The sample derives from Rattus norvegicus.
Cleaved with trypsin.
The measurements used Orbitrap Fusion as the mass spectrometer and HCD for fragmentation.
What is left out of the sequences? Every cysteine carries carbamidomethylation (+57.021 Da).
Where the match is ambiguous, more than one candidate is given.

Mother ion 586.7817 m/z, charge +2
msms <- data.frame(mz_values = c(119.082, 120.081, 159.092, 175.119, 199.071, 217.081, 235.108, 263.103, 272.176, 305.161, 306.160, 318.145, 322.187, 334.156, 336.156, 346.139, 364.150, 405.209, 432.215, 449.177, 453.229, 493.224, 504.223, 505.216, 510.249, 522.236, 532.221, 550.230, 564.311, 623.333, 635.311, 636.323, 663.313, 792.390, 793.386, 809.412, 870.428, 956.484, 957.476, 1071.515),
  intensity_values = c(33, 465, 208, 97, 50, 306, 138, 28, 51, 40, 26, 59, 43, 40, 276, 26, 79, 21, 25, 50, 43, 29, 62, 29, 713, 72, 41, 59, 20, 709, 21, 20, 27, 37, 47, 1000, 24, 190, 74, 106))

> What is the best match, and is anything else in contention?
TN(deam)FWIGMFR, probability 99%

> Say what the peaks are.
F immonium = 120.081; W immonium = 159.092; y1 = 175.119; b2-H2O = 199.071; b2 = 217.081; N(deam)F-CO internal = 235.108; N(deam)F internal = 263.103; y2-NH3 = 305.161; FW-CO internal = 306.160; y2 = 322.187; FW internal = 334.156; a3 = 336.156; b3-H2O = 346.139; b3 = 364.150; y6++ = 405.209; y3 = 453.229; y4-NH3 = 493.224; y4 = 510.249; a4 = 522.236; b4-H2O = 532.221; b4 = 550.230; y5 = 623.333; b5 = 663.313; y6-NH3 = 792.390; y6 = 809.412; y7 = 956.484; y8 = 1071.515

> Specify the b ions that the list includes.
b2, b3, b4 and b5.

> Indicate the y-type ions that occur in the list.
y1, y2, y3, y4, y5, y6, y7 and y8.

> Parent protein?
Macrophage mannose receptor 1 (Mrc1, D3ZD31), residues 1299 to 1307.

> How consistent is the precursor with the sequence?
Using the theoretical m/z of 586.7815, one obtains an error of +0.3 ppm.